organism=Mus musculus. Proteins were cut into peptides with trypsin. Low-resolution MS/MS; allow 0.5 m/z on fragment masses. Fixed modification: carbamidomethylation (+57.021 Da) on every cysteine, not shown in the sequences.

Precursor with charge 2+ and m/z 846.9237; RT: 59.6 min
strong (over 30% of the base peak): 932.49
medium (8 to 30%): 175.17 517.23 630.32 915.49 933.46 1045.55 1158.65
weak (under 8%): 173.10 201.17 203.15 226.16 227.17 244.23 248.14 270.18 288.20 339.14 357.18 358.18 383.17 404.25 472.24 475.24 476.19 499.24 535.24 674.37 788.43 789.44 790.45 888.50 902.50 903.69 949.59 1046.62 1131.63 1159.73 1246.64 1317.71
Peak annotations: {"175.17": "y1", "248.14": "b2", "404.25": "y3", "517.23": "b5-H2O", "535.24": "b5", "630.32": "b6-H2O", "915.49": "b9", "932.49": "y8", "933.46": "y8+i", "1045.55": "y9", "1046.62": "y9+i", "1158.65": "y10", "1159.73": "y10+i"}
Best hit: SCSSLLIPGLTCTQR (0.99)
Calculated monoisotopic mass: 1691.8335 Da; Error: -0.4 ppm; Backbone bonds with an ion: 7 of 14; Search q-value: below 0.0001; Protein: Ribonuclease P protein subunit p21 (Rpp21, Q8R040); Residues whose order the peaks leave open: S1-C2, S3-L5, P8-G9, L10-C12, T13-Q14